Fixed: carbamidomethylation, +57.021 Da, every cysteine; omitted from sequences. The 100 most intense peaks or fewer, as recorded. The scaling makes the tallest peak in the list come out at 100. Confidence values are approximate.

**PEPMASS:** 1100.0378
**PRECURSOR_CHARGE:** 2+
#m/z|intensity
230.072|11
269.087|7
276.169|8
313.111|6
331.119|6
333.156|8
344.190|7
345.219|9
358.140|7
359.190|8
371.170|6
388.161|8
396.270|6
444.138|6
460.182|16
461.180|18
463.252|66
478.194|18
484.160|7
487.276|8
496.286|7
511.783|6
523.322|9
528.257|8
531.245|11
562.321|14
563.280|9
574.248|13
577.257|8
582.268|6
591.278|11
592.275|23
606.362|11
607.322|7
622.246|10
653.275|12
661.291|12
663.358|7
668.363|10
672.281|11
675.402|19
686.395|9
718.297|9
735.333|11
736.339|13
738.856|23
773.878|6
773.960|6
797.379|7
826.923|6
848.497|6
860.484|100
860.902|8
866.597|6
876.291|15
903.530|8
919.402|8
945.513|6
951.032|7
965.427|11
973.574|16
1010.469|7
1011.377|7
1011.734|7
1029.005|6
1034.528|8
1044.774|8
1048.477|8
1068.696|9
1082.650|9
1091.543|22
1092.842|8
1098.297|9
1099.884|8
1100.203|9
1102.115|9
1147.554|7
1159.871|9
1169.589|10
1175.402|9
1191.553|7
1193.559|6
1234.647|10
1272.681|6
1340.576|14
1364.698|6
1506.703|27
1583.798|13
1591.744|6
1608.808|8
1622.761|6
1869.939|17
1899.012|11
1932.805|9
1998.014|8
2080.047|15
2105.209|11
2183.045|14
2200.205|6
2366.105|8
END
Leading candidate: NDTFLGSTECTLGQIVSQTK [99%]
Modified residues: only the fixed ones
Molecular formula: C92H151N25O35S
Calculated mass: 2198.0525 Da
Matched intensity: 31%
Bond coverage: 9 of 19
Protein match: Copine-6 (CPNE6, O95741)
Residues: 103-122
Taxon: Homo sapiens
Neutral mass: 2198.061 Da
Order not shown by the fragments: N1-F4, G6-S7, T8-E9, C10-T11, G13-Q14, S17-K20
Identified fragments: 313.111: b(3)-H2O, 359.190: y(3)-NH3, 460.182: b(4)-H2O, 463.252: y(4), 478.194: b(4), 562.321: y(5), 563.280: a(5), 574.248: b(5)-NH3, 591.278: b(5), 675.402: y(6), 718.297: b(7)-NH3, 735.333: b(7), 860.484: y(8), 965.427: b(9), 973.574: y(9), 1234.647: y(11), 1608.808: y(15)

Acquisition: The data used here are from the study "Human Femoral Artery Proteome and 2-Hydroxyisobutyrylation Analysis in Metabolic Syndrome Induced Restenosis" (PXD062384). The sample analysed here came from Homo sapiens. Digestion enzyme: trypsin. Instrument used: timsTOF Pro. Processing: isotope clusters collapsed and converted to charge 1; other peaks left as measured.